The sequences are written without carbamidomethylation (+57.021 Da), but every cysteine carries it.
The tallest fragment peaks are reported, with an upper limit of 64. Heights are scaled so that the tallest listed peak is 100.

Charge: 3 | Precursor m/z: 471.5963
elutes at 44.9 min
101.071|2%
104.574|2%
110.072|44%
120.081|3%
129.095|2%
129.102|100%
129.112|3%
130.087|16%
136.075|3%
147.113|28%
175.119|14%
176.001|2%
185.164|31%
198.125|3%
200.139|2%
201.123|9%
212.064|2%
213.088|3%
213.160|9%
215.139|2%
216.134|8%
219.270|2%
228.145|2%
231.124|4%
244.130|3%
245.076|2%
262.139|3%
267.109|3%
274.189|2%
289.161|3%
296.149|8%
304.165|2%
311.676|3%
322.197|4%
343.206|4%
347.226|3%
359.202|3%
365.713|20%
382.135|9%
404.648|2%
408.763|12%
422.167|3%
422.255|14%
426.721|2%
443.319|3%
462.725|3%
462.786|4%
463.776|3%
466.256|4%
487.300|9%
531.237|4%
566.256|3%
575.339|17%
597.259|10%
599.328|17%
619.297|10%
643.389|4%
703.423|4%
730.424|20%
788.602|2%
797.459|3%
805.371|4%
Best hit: SKHEDIKVESIK 99%
Modified residues: none
Formula: C61H105N17O21
Calculated monoisotopic mass: 1411.7671 Da
Mass error: -0.0 ppm
Matched intensity: 51%
Cleavages seen: 5 of 11
From protein: GB1/RHD3-type G domain-containing protein (TRIADDRAFT_59772, B3S6E0)
Protein positions: 399-410
Neutral mass: 1411.767 Da
Annotation:
129.102,y1-H2O
110.072,Imm-H
147.113,y1
599.328,y10^2+
575.339,y5
130.087,y1-NH3
408.763,y7^2+
597.259,b5
382.135,internal HED
216.134,b2
198.125,b2-H2O
347.226,y3

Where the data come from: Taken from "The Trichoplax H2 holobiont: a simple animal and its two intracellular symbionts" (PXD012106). The sample was obtained from Trichoplax sp. H2. Metaproteomics of whole Trichoplax H2 animals hosting two intracellular bacterial symbionts. Pooled samples of 10 or 30 individuals were analysed to characterise symbiont physiology. No experimental contrast between conditions is designed. Conditions of this sample: material: whole animals. enzyme=trypsin. Peptides were fragmented with HCD and the spectra were recorded on Q Exactive.